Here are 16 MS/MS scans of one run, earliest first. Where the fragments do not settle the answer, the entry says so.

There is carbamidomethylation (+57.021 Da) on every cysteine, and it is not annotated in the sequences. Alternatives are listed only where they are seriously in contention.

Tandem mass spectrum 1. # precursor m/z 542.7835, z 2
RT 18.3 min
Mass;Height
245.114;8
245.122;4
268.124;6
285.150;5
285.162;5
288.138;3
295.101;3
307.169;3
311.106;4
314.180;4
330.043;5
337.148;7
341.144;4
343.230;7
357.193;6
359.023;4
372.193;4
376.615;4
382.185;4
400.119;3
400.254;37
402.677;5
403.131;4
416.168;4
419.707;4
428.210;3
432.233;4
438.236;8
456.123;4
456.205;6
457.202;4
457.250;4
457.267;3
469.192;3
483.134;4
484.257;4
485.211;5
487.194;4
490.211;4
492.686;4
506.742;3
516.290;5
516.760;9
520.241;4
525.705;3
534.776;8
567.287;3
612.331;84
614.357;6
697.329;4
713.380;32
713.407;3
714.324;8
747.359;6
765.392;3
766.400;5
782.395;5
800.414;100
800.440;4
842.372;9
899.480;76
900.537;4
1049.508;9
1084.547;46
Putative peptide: GQVSTPDGPVK
Chance of being right: 0.99
Mods: none
Precursor error: -3.3 ppm
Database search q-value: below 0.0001
Measured neutral mass: 1083.552 Da
Specificity: one end was not made by the enzyme
Peak annotations: y3 343.23; y4 400.25; y6 612.33; y7 713.38; y7^2 357.19; y8 800.41; y9 899.48; y8-18 782.40; b5-17 456.21

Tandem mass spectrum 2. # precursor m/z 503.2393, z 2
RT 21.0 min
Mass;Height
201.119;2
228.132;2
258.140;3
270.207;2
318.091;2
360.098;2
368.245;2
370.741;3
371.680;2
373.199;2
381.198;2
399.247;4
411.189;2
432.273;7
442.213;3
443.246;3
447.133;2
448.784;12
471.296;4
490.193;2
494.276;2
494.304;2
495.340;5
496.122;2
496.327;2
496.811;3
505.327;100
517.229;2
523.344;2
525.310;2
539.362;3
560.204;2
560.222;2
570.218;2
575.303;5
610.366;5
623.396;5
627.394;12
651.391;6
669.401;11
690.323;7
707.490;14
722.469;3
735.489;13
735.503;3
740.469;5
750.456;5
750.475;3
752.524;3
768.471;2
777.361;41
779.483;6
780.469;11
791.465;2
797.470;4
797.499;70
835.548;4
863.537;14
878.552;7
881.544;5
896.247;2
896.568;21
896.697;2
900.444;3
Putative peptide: DISDEDLAK
Chance of being right: 0.70
Not ruled out: none of these - 0.30
Measured neutral mass: 1004.464 Da
Peak annotations: y5 575.30; y6 690.32; y7 777.36; b5 560.22

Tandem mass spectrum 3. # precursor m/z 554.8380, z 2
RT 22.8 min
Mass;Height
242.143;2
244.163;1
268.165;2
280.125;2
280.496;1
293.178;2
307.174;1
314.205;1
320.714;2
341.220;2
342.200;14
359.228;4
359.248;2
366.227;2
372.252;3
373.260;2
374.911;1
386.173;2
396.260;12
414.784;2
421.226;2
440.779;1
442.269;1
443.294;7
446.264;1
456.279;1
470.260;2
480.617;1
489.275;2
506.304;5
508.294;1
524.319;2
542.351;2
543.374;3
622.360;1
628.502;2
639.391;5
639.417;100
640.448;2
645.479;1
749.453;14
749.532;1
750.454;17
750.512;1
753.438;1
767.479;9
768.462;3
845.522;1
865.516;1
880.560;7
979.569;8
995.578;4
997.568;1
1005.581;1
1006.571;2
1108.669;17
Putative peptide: LDIQPVAKPK
Chance of being right: 0.99
Mods: none
Precursor error: -3.4 ppm
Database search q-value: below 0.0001
Measured neutral mass: 1107.661 Da
Specificity: one end was not made by the enzyme
Peak annotations: y2 244.16; y4 443.29; y6 639.42; y7 767.48; y8 880.56; y8^2 440.78; y9 995.58; b3 342.20; b4 470.26; b8 865.52; y7-17 750.45; a3 314.21; parent 1108.67; internal PVA 268.17; internal PVAK 396.26

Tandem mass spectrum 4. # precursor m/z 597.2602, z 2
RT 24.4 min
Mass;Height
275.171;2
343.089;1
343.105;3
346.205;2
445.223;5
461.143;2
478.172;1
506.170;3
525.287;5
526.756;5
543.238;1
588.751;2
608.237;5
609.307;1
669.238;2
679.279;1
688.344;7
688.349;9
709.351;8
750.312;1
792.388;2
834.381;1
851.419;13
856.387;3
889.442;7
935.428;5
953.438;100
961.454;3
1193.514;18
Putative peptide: CAQ[Ammonia-loss]YYVNHR
Chance of being right: 0.35
Not ruled out: none of these - 0.65
Measured neutral mass: 1192.506 Da
Peak annotations: y4 525.29; y5 688.35; y6 851.42; b3 343.11; b4 506.17; b5 669.24; y6-17 834.38; a4 478.17; parent-17^2 588.75; parent 1193.51

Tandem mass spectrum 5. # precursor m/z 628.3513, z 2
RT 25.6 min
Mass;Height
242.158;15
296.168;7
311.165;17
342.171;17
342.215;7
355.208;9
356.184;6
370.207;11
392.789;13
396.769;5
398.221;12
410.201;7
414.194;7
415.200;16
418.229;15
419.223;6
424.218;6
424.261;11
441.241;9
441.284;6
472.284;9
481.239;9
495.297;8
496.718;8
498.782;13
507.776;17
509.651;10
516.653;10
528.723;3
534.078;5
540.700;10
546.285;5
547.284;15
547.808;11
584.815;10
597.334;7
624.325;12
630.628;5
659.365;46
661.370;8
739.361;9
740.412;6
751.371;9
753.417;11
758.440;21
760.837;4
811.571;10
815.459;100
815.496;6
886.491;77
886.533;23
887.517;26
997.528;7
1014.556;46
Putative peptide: AAVQAGVLQGDVK
Chance of being right: 0.99
Mods: none
Precursor error: -4.1 ppm
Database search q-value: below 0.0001
Measured neutral mass: 1254.688 Da
Specificity: one end was not made by the enzyme
Peak annotations: y4 418.23; y5 546.29; y6 659.37; y7 758.44; y8 815.46; y9 886.49; y10 1014.56; y10^2 507.78; b4 370.21; b5 441.24; b7 597.33; y10-17 997.53; y10-18^2 498.78; b5-17 424.22; b6-17 481.24; a4 342.22; internal LQGD 414.19

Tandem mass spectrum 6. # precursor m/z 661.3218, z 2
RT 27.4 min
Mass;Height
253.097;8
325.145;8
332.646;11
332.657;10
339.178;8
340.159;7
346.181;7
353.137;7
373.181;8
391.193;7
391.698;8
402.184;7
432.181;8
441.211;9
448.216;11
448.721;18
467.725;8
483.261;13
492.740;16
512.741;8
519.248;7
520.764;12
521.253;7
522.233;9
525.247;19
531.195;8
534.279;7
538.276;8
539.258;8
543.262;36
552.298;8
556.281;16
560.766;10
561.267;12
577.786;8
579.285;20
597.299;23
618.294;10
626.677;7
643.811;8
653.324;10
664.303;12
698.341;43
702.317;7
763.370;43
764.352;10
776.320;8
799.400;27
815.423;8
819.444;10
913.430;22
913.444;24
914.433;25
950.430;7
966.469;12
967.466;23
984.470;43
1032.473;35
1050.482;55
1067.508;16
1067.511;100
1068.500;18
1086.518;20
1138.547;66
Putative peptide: TPANVNTTNATAF
Chance of being right: 0.98
Mods: none
Precursor error: -1.5 ppm
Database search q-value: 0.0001
Measured neutral mass: 1320.629 Da
Specificity: one end was not made by the enzyme
Peak annotations: b5 483.26; b6 597.30; b7 698.34; b8 799.40; b9 913.44; b10 984.47; y4-18 391.19; b6-18 579.29; b10-18 966.47; b10-17 967.47; b11-18 1067.51; b11-17 1068.50; b12-18 1138.55

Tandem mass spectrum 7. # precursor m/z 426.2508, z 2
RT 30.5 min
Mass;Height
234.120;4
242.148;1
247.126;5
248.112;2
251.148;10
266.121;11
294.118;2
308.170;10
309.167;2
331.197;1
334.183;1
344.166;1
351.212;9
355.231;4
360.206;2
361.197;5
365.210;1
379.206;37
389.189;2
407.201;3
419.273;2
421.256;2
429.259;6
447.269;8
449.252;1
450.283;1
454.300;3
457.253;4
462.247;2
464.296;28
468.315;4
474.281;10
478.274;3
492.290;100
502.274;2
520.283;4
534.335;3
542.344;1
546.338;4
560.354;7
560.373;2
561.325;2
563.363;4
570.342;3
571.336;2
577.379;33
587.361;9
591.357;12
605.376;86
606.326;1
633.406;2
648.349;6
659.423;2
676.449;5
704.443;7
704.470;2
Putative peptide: LHGALLVE
Chance of being right: 0.99
Mods: none
Precursor error: -4.9 ppm
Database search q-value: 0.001
Measured neutral mass: 850.487 Da
Specificity: one end was not made by the enzyme
Peak annotations: y2 247.13; y3 360.21; b2 251.15; b3 308.17; b4 379.21; b5 492.29; b6 605.38; b7 704.44; b4-18 361.20; b5-18 474.28; b6-18 587.36; a4 351.21; a5 464.30; a6 577.38; a7 676.45; internal GAL 242.15; internal HGA 266.12; internal GALL 355.23

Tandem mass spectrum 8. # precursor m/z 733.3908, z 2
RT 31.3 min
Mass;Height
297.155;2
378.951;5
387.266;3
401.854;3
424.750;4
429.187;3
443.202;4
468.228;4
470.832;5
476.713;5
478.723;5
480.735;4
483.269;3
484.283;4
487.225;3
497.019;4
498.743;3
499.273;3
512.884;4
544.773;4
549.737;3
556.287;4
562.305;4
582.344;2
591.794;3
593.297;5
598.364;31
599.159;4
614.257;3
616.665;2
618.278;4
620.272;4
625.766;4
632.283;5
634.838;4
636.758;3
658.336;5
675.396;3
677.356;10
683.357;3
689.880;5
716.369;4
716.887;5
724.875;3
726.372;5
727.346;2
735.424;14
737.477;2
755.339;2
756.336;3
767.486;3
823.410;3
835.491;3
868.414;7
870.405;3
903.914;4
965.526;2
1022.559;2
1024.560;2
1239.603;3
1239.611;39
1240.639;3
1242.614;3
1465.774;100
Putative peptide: ILGCGMVHPNVLR
Chance of being right: 0.99
Mods: only the fixed ones
Precursor error: -1.6 ppm
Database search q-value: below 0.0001
Measured neutral mass: 1464.767 Da
Specificity: one end was not made by the enzyme
Peak annotations: y3 387.27; y5 598.36; y6 735.42; y8 965.53; y8^2 483.27; y9 1022.56; y10^2 591.79; y11 1239.61; b6 632.28; b8 868.41; y4-17 484.28; parent-17^2 724.88; parent 1465.77

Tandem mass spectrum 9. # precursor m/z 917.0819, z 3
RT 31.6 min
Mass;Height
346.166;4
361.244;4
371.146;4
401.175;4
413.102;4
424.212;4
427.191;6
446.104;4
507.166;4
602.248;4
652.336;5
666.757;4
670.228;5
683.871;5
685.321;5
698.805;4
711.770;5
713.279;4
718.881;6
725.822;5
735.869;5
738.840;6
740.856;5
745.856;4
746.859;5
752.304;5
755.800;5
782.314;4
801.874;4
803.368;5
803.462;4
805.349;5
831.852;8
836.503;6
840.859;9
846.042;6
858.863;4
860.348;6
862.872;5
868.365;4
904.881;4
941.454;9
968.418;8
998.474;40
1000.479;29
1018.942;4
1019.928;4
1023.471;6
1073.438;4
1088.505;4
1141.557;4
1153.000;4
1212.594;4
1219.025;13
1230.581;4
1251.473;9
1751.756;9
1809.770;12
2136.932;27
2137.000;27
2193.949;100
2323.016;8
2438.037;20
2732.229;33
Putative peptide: VDVNQGTTDVDSPTAAAAGGTMNYVTR, carrying a potassium ion in place of a proton (+37.956 Da) at an undetermined site
Chance of being right: 0.40
Not ruled out: none of these - 0.60
Measured neutral mass: 2748.224 Da
Peak annotations: y5 652.34; y8 941.45; y9 998.47; y21 2136.93; y22 2193.95; b18 1751.76; y23-17^2 1153.00

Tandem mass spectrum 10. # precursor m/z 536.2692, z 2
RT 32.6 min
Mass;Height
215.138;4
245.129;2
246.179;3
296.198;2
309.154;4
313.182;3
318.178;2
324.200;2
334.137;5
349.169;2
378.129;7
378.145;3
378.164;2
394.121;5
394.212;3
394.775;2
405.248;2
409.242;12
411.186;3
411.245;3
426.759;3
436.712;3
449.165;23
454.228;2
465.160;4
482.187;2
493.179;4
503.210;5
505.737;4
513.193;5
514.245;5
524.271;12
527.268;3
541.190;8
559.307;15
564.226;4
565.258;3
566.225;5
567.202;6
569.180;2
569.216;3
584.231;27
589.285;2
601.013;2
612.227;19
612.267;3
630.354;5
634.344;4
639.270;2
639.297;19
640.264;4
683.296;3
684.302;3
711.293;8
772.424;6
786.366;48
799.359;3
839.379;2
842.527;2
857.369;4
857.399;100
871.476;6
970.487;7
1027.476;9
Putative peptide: TIAFDDYVK
Chance of being right: 0.99
Mods: none
Precursor error: -4.3 ppm
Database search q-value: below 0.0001
Measured neutral mass: 1070.524 Da
Specificity: one end was not made by the enzyme
Peak annotations: y2 246.18; y3 409.24; y4 524.27; y5 639.30; y6 786.37; y7 857.40; y8 970.49; b2 215.14; y7-18 839.38; parent-18^2 527.27; internal AFD 334.14; internal FDD 378.13; internal DYV 378.16; internal DDY 394.12; internal AFDD 449.17; internal FDDY 541.19

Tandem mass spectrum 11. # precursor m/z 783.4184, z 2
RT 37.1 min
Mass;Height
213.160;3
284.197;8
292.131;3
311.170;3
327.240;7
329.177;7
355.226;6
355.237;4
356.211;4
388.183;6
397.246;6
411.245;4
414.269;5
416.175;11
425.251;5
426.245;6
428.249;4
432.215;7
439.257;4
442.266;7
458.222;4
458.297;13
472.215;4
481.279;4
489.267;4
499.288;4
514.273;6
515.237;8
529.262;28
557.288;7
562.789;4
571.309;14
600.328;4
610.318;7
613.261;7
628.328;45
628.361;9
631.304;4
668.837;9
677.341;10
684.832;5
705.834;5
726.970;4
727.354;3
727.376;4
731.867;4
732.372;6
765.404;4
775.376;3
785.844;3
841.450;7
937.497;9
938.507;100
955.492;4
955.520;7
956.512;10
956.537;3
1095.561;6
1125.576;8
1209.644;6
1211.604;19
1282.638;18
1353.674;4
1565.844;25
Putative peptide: LVAASGEPGPYVLVGH
Chance of being right: 0.99
Mods: none
Precursor error: -1.7 ppm
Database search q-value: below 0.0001
Measured neutral mass: 1564.822 Da
Specificity: one end was not made by the enzyme
Peak annotations: y4 425.25; y8 841.45; y9 938.51; y11^2 562.79; y12 1211.60; y13 1282.64; y14 1353.67; y14^2 677.34; b2 213.16; b3 284.20; b4 355.24; b5 442.27; b6 499.29; b7 628.33; b6-18 481.28; b7-18 610.32; a4 327.24; a5 414.27

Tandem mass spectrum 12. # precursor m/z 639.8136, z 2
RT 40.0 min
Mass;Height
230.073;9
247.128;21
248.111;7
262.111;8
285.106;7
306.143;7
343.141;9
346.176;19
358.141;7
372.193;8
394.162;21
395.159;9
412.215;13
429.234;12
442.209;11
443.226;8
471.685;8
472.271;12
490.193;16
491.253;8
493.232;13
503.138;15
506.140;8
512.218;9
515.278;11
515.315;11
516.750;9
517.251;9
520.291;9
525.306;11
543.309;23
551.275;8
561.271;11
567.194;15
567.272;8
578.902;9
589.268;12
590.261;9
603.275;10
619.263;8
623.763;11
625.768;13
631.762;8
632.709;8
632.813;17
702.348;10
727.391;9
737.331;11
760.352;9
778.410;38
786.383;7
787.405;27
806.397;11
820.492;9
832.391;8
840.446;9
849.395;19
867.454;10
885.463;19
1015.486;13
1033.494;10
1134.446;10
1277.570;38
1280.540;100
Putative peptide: ASASLLDQVM[Oxidation]VE
Chance of being right: 0.85
Not ruled out: none of these - 0.15
Mods: oxidation on M10
Precursor error: -3.7 ppm
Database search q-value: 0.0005
Measured neutral mass: 1277.613 Da
Specificity: one end was not made by the enzyme
Peak annotations: y2 247.13; y3 394.16; y4 493.23; y7 849.40; b6 543.31; b8 786.38; b9 885.46; y4-64 429.23; y5-18 603.28; b5-18 412.22; b6-18 525.31; b9-18 867.45; a6 515.32; internal VM[Oxidation]V 346.18; internal DQVM[Oxidation] 490.19

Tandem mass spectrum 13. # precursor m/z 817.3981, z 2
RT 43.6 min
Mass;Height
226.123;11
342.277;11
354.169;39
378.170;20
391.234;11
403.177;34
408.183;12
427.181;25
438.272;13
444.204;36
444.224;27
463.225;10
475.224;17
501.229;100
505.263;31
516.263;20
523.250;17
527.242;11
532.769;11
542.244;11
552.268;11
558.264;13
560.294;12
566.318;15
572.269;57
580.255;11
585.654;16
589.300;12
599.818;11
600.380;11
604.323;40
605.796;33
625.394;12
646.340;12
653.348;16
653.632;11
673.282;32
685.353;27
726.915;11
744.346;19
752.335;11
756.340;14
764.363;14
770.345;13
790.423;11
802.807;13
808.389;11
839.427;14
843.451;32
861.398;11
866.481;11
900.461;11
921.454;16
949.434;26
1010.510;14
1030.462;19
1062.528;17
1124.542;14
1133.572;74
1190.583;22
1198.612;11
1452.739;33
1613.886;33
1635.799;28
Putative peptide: YLLDVCGQIAGPQAE
Chance of being right: 0.99
Mods: only the fixed ones
Precursor error: -0.1 ppm
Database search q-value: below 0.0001
Measured neutral mass: 1632.782 Da
Specificity: one end was not made by the enzyme
Peak annotations: y4 444.20; y5 501.23; y6 572.27; y7 685.35; y10 1030.46; b4 505.26; b5 604.32; b6 764.36; b8 949.43; b9 1062.53; b10 1133.57; b11 1190.58; y4-17 427.18; y14-18 1452.74; a8 921.45; parent-18^2 808.39

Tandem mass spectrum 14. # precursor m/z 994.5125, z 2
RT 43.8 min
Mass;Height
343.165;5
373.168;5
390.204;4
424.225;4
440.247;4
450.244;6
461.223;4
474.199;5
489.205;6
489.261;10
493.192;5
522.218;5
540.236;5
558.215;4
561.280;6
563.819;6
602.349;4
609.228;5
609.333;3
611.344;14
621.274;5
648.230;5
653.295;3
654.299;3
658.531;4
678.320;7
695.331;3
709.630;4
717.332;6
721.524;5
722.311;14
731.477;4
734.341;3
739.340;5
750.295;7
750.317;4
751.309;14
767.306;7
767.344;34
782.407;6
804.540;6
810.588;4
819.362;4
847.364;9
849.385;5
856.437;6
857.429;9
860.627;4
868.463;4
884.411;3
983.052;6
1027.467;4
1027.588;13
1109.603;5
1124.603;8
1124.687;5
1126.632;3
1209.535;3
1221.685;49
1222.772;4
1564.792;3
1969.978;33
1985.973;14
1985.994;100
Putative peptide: IYFDNNPPPSILQVDGAK
Chance of being right: 0.90
Mods: none
Precursor error: +2.7 ppm
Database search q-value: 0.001
Measured neutral mass: 1987.010 Da
Specificity: one end was not made by the enzyme
Peak annotations: y4 390.20; y5 489.26; y10 1027.59; y12 1221.69; y12^2 611.34; y15 1564.79; y16^2 856.44; b3 424.23; b5 653.30; b6 767.34; y4-17 373.17; y12-18^2 602.35; b6-17 750.32; b7-17 847.36; a6 739.34; internal QVD 343.17

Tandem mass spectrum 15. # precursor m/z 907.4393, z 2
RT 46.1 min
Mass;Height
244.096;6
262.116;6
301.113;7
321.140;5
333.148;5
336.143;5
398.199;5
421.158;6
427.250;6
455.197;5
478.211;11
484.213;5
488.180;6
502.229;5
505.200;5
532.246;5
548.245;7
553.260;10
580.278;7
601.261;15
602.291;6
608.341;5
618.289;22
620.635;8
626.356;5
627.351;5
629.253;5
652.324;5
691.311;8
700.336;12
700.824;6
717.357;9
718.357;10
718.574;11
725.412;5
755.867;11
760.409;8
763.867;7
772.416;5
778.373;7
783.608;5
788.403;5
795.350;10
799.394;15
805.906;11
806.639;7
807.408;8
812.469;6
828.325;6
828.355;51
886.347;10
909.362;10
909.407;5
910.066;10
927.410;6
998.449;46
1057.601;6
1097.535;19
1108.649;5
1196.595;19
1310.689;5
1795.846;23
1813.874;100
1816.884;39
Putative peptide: FNADGLVVAVAQHADTGE
Chance of being right: 0.98
Mods: none
Precursor error: -0.1 ppm
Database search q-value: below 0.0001
Measured neutral mass: 1812.864 Da
Specificity: one end was not made by the enzyme
Peak annotations: y4 421.16; y6 629.25; y8 828.36; y9 927.41; y10 998.45; y11 1097.54; y12 1196.60; b2 262.12; b5 505.20; b6 618.29; b7 717.36; y9-18 909.41; b5-17 488.18; b6-17 601.26; b7-17 700.34; b8-17 799.39; parent 1813.87; internal NAD 301.11

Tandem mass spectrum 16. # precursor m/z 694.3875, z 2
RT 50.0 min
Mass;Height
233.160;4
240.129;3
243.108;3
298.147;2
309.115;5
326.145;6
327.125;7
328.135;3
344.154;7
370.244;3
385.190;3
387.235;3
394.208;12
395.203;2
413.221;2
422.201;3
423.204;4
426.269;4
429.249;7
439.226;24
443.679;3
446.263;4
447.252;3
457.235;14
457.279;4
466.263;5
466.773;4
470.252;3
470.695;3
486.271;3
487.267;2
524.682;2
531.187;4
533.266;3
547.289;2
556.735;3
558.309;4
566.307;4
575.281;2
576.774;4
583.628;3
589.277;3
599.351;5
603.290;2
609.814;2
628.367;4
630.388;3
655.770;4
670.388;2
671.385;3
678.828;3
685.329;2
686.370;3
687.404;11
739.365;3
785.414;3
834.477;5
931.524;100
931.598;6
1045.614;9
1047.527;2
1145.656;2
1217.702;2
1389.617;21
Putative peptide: GNATLPFGLALADK
Chance of being right: 0.90
Mods: none
Precursor error: +7.0 ppm
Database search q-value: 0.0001
Measured neutral mass: 1386.760 Da
Specificity: one end was not made by the enzyme
Peak annotations: y4 446.26; y6 630.39; y7 687.40; y8 834.48; y9 931.52; y9^2 466.26; y11 1145.66; b3 243.11; b4 344.15; b5 457.24; y7-17 670.39; b4-18 326.15; b4-17 327.13; b5-18 439.23; a5 429.25; internal PFGLA 486.27; internal PFGLAL 599.35

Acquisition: This one is from Caulobacter vibrioides NA1000. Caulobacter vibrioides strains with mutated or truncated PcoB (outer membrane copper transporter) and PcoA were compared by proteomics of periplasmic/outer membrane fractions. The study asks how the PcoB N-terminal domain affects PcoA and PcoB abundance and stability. Sample conditions: strain: NA1000; medium: PYE. Proteolysis: trypsin. The instrument in this experiment was timsTOF Pro.